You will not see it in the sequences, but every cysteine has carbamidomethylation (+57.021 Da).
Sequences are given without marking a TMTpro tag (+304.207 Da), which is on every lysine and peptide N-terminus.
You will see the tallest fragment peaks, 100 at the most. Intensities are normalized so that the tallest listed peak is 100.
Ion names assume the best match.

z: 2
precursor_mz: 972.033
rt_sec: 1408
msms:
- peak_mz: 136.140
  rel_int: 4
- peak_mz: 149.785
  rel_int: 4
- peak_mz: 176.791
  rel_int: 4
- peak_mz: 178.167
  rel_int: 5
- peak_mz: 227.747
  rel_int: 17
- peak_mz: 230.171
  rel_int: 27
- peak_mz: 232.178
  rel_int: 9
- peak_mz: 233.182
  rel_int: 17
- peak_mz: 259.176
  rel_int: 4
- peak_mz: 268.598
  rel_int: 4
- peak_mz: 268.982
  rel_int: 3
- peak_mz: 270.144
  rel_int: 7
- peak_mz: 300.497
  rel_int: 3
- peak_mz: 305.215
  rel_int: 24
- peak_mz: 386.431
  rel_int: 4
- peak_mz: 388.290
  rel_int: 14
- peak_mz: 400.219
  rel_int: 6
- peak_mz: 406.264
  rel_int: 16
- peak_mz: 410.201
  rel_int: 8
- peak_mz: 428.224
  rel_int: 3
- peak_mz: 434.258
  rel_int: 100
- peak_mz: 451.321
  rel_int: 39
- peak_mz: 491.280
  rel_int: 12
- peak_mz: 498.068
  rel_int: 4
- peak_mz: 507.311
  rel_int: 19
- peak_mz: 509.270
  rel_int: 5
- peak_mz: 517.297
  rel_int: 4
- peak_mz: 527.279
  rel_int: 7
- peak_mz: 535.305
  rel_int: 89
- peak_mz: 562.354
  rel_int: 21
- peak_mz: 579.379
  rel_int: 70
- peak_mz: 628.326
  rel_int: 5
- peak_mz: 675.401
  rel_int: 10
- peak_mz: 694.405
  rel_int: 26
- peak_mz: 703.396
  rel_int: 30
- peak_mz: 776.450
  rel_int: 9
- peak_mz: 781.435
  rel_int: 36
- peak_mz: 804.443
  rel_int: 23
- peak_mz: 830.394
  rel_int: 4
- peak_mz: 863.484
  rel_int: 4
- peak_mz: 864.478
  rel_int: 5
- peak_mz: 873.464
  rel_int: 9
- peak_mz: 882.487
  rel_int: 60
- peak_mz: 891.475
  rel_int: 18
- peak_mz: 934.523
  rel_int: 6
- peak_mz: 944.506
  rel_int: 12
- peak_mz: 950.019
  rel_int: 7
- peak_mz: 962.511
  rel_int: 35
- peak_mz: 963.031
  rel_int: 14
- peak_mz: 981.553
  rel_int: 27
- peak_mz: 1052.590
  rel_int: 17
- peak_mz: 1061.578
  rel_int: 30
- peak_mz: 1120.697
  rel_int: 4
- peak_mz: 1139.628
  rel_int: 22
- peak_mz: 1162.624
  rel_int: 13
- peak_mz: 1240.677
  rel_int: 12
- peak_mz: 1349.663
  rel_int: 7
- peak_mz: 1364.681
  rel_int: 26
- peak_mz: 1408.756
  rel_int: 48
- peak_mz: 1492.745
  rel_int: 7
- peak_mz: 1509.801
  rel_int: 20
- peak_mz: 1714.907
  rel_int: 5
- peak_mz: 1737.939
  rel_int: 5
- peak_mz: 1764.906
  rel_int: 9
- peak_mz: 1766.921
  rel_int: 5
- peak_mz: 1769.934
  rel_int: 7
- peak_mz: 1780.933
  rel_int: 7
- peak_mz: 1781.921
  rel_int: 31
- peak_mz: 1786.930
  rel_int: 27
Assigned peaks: 451.32 = y1 +K, 579.38 = y2 +Q, 694.41 = y3 +D, 781.44 = y4 +S, 882.49 = y5 +T, 981.55 = y6 +V, 491.28 = y6²⁺, 1052.59 = y7 +A, 1139.63 = y8 +S, 1240.68 = y9 +T, 1408.76 = y11 +PA, 1509.80 = y12 +T, 434.26 = b1 +E, 535.31 = b2 +T, 703.40 = b4 +PA, 804.44 = b5 +T, 891.48 = b6 +S, 962.51 = b7 +A, 1061.58 = b8 +V, 1162.62 = b9 +T, 1364.68 = b11 +SD, 1492.75 = b12 +Q, 562.35 = y2-NH3, 864.48 = y5-H2O, 517.30 = b2-H2O, 873.46 = b6-H2O, 944.51 = b7-H2O, 406.26 = a1, 507.31 = a2, 675.40 = a4, 776.45 = a5, 863.48 = a6, 963.03 = prec-H2O²⁺, 270.14 = internal TPA, 527.28 = internal PATSAV, 305.22 = intact tag
Peptide: ETPATSAVTSDQK, 99%
Calculated mass: 1942.0504 Da
Matched intensity: 77%
Bonds covered: 11 of 12
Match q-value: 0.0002
From protein: Protein FAM234B (FAM234B, A2RU67)
Organism: Homo sapiens
Precursor neutral mass: 1942.051 Da
Residues the ladder does not order: P3-A4

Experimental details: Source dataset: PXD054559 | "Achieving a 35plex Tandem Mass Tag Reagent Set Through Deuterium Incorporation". The biological source of the sample is Homo sapiens. Sample details: material: cells. The digesting enzyme was trypsin. The technique used to fragment the peptides was HCD.